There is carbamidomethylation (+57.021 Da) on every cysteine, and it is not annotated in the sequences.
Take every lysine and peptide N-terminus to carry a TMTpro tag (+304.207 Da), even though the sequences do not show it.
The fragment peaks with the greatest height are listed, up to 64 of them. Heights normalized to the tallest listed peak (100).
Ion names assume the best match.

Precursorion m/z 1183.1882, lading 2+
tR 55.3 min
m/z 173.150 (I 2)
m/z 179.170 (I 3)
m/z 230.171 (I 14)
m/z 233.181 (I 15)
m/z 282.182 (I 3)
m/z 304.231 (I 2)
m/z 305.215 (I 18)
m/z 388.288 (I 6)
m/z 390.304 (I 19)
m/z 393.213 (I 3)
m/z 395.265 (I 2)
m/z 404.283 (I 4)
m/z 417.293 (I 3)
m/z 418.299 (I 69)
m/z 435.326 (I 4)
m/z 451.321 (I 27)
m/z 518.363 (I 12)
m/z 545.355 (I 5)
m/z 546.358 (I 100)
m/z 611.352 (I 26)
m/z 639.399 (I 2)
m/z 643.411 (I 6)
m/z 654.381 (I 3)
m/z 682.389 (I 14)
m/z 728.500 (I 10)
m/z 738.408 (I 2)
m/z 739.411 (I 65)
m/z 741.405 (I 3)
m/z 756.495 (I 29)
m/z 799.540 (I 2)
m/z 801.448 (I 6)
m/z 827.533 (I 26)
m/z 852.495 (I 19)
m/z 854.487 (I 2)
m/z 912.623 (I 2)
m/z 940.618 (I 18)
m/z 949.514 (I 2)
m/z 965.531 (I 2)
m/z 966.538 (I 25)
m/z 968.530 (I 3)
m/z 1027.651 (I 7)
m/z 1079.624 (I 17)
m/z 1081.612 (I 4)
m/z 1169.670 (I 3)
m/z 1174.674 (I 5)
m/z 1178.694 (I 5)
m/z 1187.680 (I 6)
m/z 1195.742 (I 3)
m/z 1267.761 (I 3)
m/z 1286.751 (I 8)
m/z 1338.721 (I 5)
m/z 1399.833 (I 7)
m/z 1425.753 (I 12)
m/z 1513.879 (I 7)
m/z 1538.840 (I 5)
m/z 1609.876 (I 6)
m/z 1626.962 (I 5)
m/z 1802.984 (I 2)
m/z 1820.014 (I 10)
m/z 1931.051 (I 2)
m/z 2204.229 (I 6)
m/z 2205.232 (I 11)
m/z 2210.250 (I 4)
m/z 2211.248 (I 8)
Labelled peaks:
451.321 → y1
611.352 → y2
682.389 → y3
739.411 → y4
852.495 → y5
966.538 → y6
1079.624 → y7
1178.694 → y8
1338.721 → y9
1425.753 → y10
1538.840 → y11
1609.876 → y12
1820.014 → y14
418.299 → b1
546.358 → b2
643.411 → b3
756.495 → b4
827.533 → b5
940.618 → b6
1027.651 → b7
1187.680 → b8
1286.751 → b9
1399.833 → b10
1513.879 → b11
1626.962 → b12
949.514 → y6-NH3
1802.984 → y14-NH3
1931.051 → y15-NH3
965.531 → y15-H2O^2+
1169.670 → b8-H2O
390.304 → a1
518.363 → a2
728.500 → a4
799.540 → a5
912.623 → a6
1174.674 → p-NH3^2+
282.182 → int. PIA
395.265 → int. PIAL
305.215 → cleaved tag
ID: LQPIALSCVLNIGACK [confident]
Chemical formula: C92[13C]14H183N23[15N]4O28S2
Precursor mass error: +4.2 ppm
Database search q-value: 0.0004

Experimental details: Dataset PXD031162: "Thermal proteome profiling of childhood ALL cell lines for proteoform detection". The sample comes from Homo sapiens. Thermal proteome profiling of 20 childhood B cell precursor acute lymphoblastic leukemia cell lines was used to detect functional proteoform groups from peptide melting curves and to link proteoform thermal stability to drug sensitivity. Each TMTpro 16-plex set combines eight heating temperatures (41–63 °C) of two cell lines and was deeply fractionated by HiRIEF before LC-MS/MS. Digestion of the proteins employed trypsin. The measurements used Q Exactive HF as the mass spectrometer and HCD for fragmentation.